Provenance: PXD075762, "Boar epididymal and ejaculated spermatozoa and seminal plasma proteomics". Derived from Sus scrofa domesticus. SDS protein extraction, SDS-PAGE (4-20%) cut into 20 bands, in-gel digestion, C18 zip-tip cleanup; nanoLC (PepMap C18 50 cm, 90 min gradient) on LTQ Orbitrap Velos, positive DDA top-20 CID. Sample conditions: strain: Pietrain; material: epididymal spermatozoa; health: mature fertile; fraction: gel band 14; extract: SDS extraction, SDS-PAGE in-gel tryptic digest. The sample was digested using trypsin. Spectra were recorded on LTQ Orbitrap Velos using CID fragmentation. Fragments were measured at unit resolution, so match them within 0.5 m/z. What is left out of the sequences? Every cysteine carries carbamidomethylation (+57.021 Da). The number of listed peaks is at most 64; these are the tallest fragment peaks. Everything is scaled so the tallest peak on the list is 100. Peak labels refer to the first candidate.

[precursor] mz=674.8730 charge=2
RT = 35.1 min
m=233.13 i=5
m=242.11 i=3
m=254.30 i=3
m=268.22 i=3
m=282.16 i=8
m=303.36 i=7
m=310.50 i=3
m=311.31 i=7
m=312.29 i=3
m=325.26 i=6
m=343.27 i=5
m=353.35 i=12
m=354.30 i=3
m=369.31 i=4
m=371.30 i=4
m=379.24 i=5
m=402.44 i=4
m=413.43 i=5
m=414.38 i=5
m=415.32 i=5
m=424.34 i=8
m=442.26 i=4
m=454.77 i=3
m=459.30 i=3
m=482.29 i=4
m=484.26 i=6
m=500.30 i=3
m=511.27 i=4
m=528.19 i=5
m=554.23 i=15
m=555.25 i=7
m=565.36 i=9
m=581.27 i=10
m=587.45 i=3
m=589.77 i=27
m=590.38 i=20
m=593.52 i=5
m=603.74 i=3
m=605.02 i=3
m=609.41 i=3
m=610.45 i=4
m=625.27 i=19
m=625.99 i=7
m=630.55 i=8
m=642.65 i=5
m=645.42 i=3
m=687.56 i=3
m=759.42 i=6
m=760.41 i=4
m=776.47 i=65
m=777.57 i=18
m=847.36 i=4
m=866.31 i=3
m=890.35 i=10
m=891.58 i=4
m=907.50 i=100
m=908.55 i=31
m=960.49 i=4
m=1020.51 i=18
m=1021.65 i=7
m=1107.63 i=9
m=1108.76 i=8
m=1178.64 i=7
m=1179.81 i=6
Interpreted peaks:
303.36,y2
402.44,y3
565.36,y4
776.47,y6
907.50,y7
1020.51,y8
1107.63,y9
554.23,y9²⁺
1178.64,y10
589.77,y10²⁺
625.27,y11²⁺
242.11,b3
442.26,b5
645.42,y5-NH3
759.42,y6-NH3
311.31,b4-H2O
424.34,b5-H2O
414.38,a5
777.57,y6+i
908.55,y7+i
1021.65,y8+i
1179.81,y10+i
Shortlist:
* VAASIMNPYVKR: 0.99
Mods: none | Calculated mass: 1347.7333 Da | Mass error: -1.4 ppm | Matched intensity: 63% | Bond coverage: 9 of 11 | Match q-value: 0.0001